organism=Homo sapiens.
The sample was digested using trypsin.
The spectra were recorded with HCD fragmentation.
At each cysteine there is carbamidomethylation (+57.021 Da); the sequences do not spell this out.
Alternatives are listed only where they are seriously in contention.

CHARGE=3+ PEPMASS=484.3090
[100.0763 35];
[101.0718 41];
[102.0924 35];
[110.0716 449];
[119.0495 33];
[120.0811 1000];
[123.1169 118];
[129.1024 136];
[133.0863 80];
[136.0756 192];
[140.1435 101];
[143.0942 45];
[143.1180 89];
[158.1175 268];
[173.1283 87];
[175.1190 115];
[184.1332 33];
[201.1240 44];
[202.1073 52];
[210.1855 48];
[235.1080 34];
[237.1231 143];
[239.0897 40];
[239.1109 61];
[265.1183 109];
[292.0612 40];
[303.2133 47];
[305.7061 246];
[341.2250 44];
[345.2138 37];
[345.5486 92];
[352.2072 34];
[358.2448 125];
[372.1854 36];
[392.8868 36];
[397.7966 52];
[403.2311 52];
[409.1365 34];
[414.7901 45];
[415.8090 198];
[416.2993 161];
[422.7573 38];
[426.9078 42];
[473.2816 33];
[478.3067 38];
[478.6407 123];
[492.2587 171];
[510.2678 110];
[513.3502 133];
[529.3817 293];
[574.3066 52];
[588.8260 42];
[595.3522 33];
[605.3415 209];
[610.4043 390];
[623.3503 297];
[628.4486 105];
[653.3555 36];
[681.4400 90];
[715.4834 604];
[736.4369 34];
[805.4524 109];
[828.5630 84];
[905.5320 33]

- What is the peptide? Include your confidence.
  HTALSLISVILKR (high, 99%)

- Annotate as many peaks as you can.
  * 715.4834 = y6
* 110.0716 = imm H
* 623.3503 = b6
* 529.3817 = y4
* 605.3415 = b6-H2O
* 492.2587 = b5-H2O
* 416.2993 = y3
* 358.2448 = y6++
* 175.1190 = y1
* 510.2678 = b5
* 805.4524 = b8-H2O
* 628.4486 = y5
* 173.1283 = internal LS-CO
* 828.5630 = y7
* 239.1109 = b2
* 403.2311 = b8-H2O++
* 303.2133 = y2
* 414.7901 = y7++
* 201.1240 = internal LS
* 478.3067 = p-H2O+++
* 736.4369 = b7
* 595.3522 = a6

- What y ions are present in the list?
  y1, y2, y3, y4, y5, y6 and y7.